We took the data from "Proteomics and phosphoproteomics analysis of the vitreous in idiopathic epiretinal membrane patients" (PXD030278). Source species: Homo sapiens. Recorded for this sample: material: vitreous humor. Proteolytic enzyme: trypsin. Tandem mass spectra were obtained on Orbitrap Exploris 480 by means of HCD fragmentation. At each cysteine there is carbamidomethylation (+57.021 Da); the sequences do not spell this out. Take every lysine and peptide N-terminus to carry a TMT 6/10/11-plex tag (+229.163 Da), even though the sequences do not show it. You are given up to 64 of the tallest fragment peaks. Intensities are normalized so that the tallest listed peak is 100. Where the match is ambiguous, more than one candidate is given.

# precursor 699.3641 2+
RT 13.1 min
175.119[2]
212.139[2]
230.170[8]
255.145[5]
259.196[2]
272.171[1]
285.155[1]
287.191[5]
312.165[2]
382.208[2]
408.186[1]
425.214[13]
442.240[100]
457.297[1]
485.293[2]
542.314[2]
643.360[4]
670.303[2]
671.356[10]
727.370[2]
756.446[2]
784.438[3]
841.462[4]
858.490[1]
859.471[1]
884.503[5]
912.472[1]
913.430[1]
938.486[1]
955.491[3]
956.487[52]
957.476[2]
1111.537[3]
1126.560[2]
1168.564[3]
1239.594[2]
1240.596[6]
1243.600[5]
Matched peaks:
* 175.119 = y1 +R
* 272.171 = y2 +P
* 442.240 = y4 +P(ox)G
* 727.370 = y7 +LGD
* 913.430 = y9 +GE
* 1111.537 = y11 +PT
* 287.191 = b1 +G
* 485.293 = b3 +PT
* 542.314 = b4 +G
* 671.356 = b5 +E
* 784.438 = b6 +L
* 841.462 = b7 +G
* 956.487 = b8 +D
* 1126.560 = b10 +P(ox)G
* 255.145 = y2-NH3
* 312.165 = y3-NH3
* 425.214 = y4-NH3
* 938.486 = b8-H2O
* 259.196 = a1
* 457.297 = a3
* 643.360 = a5
* 756.446 = a6
* 230.170 = intact tag
Peptide matches:
  GPTGELGDP(ox)GPR (75%)
  anything else (25%)